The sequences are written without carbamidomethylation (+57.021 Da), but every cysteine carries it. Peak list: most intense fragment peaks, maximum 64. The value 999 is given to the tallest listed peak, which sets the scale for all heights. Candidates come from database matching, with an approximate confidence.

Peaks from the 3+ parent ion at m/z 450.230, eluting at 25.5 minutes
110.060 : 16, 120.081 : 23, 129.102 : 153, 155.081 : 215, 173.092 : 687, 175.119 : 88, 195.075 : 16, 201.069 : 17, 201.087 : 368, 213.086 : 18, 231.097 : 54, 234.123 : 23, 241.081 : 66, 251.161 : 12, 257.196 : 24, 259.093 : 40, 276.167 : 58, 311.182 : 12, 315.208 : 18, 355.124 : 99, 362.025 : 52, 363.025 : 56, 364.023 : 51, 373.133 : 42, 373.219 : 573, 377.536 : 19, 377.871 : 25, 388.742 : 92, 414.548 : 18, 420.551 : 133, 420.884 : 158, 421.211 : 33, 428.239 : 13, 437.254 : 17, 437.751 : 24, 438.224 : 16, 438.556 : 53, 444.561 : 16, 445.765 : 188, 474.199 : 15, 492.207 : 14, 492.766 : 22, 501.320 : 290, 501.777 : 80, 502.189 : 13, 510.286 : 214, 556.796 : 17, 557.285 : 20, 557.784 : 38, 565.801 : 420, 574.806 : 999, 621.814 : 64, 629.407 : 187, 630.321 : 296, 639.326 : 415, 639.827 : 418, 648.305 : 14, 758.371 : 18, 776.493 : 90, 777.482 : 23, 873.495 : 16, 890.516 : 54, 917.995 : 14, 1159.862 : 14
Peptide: AEEENFKKPTR (90%)
Share of listed intensity explained: 80%; Source protein: Mortality factor 4-like protein 2 (MORF4L2, Q15014); Residues: 16-26; Species: Homo sapiens; Neutral mass: 1347.668 Da; Order not fixed by the main ion series: none
Fragment annotation: 574.806 [y9^2+]; 173.092 [a2]; 373.219 [y3]; 565.801 [y9-H2O^2+]; 639.827 [y10^2+ iso1]; 639.326 [y10^2+]; 201.087 [b2]; 630.321 [y10-H2O^2+]; 501.320 [y4]; 510.286 [y8^2+]; 445.765 [y7^2+]; 629.407 [y5]; 355.124 [internal EEN-H2O]; 388.742 [y6^2+]; 175.119 [y1]; 501.777 [y8-NH3^2+]; 241.081 [internal EE-H2O]; 276.167 [y2]; 890.516 [y7]; 231.097 [internal EE-CO]; 373.133 [internal EEN]; 259.093 [internal EE]; 257.196 [internal KK]; 120.081 [immonium F]; 315.208 [y5^2+]; 437.254 [y7-NH3^2+]; 873.495 [y7-NH3]; 444.561 [prec-NH3^3+]; 251.161 [y4^2+]

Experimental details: Species: Homo sapiens. Precursors were fragmented using HCD.